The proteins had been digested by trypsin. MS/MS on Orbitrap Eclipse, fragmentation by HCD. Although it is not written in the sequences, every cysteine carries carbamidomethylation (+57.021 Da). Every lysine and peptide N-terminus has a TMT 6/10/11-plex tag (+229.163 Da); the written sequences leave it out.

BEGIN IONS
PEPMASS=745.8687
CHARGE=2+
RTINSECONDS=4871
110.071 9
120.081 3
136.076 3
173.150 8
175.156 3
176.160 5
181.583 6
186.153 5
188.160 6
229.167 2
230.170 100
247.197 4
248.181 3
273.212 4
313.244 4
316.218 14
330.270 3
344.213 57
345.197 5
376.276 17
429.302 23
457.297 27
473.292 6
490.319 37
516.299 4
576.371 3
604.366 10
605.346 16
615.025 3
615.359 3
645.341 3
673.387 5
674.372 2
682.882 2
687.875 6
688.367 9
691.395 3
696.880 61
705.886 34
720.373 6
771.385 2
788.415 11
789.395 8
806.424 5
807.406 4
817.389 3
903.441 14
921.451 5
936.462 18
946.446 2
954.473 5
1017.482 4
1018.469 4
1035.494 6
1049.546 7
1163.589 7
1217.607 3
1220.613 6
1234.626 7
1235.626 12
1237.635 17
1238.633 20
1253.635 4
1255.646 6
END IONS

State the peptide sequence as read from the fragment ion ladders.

At charge 2+, a precursor m/z of 745.8687 gives a neutral mass of 1489.723 Da.

From the C-terminus, the y series, with water plus one proton (19.018) as its origin:
y1 376.276: +357.258 = K(+229.16)
y2 490.319: +114.043 = N
y3 605.346: +115.027 = D
y4 720.373: +115.027 = D
Remaining mass between the last y ion and MH+: 770.36 = an unresolved gap

b ladder, starting at 1.007 for a proton, read from the N-terminus:
b1 344.213: +343.206 = N with the terminal +229.16
b2 457.297: +113.084 = L/I
b3 604.366: +147.069 = F

The complement of y 720.373 lies 167.00 from b 604.366: S(+79.97)

The matched peptide reads NIFS[+79.9663]DDNK and has a calculated mass of 1489.722 Da. The steps do not tell L from I, so the letters chosen there are not shown by the ladders.

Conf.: secure, 99%
Fragment annotation: {"120.08": "imm. F", "230.17": "intact tag", "316.22": "a_1", "344.21": "b_1", "376.28": "y_1", "429.30": "a_2", "457.30": "b_2", "473.29": "y_2-NH3", "490.32": "y_2", "576.37": "a_3", "604.37": "b_3", "605.35": "y_3", "673.39": "b_4-H3PO4", "696.88": "precursor-H3PO4++", "720.37": "y_4", "788.42": "b_5-H3PO4", "789.40": "y_5-H3PO4", "903.44": "b_6-H3PO4", "936.46": "y_6-H3PO4", "1017.48": "b_7-H3PO4", "1049.55": "y_7-H3PO4"}